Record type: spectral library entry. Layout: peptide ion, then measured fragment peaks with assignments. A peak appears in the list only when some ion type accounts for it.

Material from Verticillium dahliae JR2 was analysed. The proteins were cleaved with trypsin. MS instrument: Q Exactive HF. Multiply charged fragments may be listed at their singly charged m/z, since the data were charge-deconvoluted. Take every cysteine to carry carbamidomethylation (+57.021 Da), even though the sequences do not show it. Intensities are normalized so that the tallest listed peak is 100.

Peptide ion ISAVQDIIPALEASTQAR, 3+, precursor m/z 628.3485
(141.102, 38) PA-CO internal
(143.118, 24) AV-CO internal
(157.134, 3) AL-CO internal
(159.077, 4) SA internal
(169.097, 65) PA internal
(171.112, 4) AV internal
(173.129, 4) a2
(175.119, 24) y1
(183.114, 20) b2-H2O
(183.149, 6) IP-CO internal
(185.128, 3) AL internal
(201.124, 15) b2
(211.144, 4) IP internal
(215.139, 14) LE-CO internal
(229.120, 5) DI internal
(243.133, 25) LE internal
(244.093, 18) QD internal
(246.155, 15) y2
(254.149, 22) b3-H2O
(258.145, 5) SAV internal
(272.160, 12) b3
(282.180, 26) IPA internal
(342.201, 5) DII internal
(343.160, 6) VQD internal
(343.236, 5) a4
(357.180, 24) QDI internal
(371.230, 14) b4
(374.213, 11) y3
(411.225, 21) PALE internal
(414.201, 9) AVQD internal
(470.262, 4) QDII internal
(475.262, 21) y4
(482.259, 13) b5-NH3
(499.288, 5) b5
(522.279, 6) y10++
(562.294, 72) y5
(586.317, 6) a6
(596.301, 28) b6-H2O
(614.314, 42) b6
(633.332, 100) y6
(709.385, 16) b7-H2O
(727.392, 38) b7
(745.355, 4) y7-NH3
(762.375, 76) y7
(840.479, 14) b8
(857.453, 9) y8-H2O
(875.458, 58) y8
(946.494, 38) y9
(1008.577, 4) b10
(1025.536, 4) y10-H2O
(1043.546, 86) y10
Confidence in the match: 0.99

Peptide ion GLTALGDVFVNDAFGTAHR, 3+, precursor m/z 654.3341
(143.118, 72) a2
(145.097, 20) TA-CO internal
(155.081, 2) TA-H2O internal
(157.133, 9) AL-CO internal
(171.113, 29) b2
(173.057, 2) GD internal
(173.092, 19) TA internal
(175.119, 27) y1
(185.129, 3) AL internal
(186.123, 12) VN-CO internal
(187.071, 3) DA internal
(187.107, 8) DV-CO internal
(197.129, 7) LT-H2O internal
(214.119, 5) VN internal
(215.103, 3) DV internal
(215.140, 2) LT internal
(219.150, 20) VF-CO internal
(230.077, 3) ND internal
(242.149, 3) ALG internal
(247.144, 18) VF internal
(254.150, 65) b3-H2O
(272.124, 40) GDV internal
(272.160, 33) b3
(286.141, 29) LGD internal
(301.113, 7) NDA internal
(312.178, 12) y2
(325.186, 44) b4-H2O
(329.145, 6) VND internal
(343.200, 19) b4
(357.174, 6) ALGD internal
(362.171, 7) DVF internal
(383.213, 19) y3
(385.206, 2) LGDV internal
(419.190, 19) GDVF internal
(428.287, 3) a5
(438.270, 6) b5-H2O
(456.283, 3) b5
(476.215, 3) FVND internal
(484.262, 11) y4
(524.262, 2) y5-NH3
(541.285, 55) y5
(610.321, 2) b7-H2O
(671.326, 3) y6-NH3
(688.352, 57) y6
(709.388, 8) b8-H2O
(741.380, 2) y7-H2O
(759.390, 49) y7
(856.456, 10) b9-H2O
(874.415, 30) y8
(970.442, 2) y9-H2O
(971.426, 9) y9-NH3
(988.459, 100) y9
(1070.504, 2) y10-NH3
(1087.523, 47) y10
(1234.592, 46) y11
(1333.667, 3) y12
(1505.713, 2) y14
Confidence in the match: 0.99

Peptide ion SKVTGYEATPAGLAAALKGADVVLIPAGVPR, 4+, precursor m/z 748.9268
(226.119, 2) PAG internal
(255.145, 5) y2-NH3
(272.171, 3) y2
(297.191, 3) b3-H2O
(315.202, 1) b3
(325.187, 2) PAGV internal
(343.161, 1) GADV internal
(416.250, 1) b4
(428.261, 9) y4
(499.298, 10) y5
(579.323, 2) y6-NH3
(596.351, 100) y6
(636.334, 1) b6
(709.439, 5) y7
(765.377, 1) b7
(822.519, 5) y8
(836.419, 3) b8
(919.442, 2) b9-H2O
(937.462, 5) b9
(1086.080, 2) b23++
(1346.684, 1) b14
(1417.728, 2) b15
(1601.860, 5) b17
(1973.028, 8) b21
(2072.109, 4) b22
Confidence in the match: 0.99